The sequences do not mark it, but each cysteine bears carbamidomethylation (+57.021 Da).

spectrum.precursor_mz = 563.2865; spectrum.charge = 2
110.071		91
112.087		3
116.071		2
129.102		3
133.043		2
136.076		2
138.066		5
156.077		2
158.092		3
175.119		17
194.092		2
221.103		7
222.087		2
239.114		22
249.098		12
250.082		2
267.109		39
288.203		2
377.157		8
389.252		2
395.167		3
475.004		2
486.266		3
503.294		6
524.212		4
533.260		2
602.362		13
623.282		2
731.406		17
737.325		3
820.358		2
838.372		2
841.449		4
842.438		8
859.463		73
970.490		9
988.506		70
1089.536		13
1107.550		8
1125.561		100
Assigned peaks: 175.119 y1 +R, 288.203 y2 +L, 389.252 y3 +T, 503.294 y4 +N, 602.362 y5 +V, 731.406 y6 +E, 859.463 y7 +Q, 988.506 y8 +E, 267.109 b2 +HE, 395.167 b3 +Q, 524.212 b4 +E, 623.282 b5 +V, 737.325 b6 +N, 838.372 b7 +T, 158.092 y1-NH3, 486.266 y4-NH3, 841.449 y7-H2O, 842.438 y7-NH3, 970.490 y8-H2O, 249.098 b2-H2O, 377.157 b3-H2O, 820.358 b7-H2O, 239.114 a2, 1125.561 precursor, 110.071 H immonium, 112.087 R-NH3 immonium
Candidate sequences: {"HEQEVNTLR": 0.99}
Mods: none
Molecular formula: C46H76N16O17
Calculated mass: 1124.5574 Da
Error: +0.9 ppm
Explained intensity: 91%
Cleavages seen: 8 of 8
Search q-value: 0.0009
Observed mass: 1124.558 Da
Cleavage: one end was not made by the enzyme
Residues the ladder does not order: none

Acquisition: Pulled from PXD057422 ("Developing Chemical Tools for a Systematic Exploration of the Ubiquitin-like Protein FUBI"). The sample was obtained from Homo sapiens. Sample conditions: strain: HEK293T; material: cell lysate pulldown; extract: neutravidin affinity pulldown. The digestion used trypsin. Measurements were performed with Orbitrap Exploris 480 as the instrument. Processing: isotope clusters collapsed and converted to charge 1; other peaks left as measured.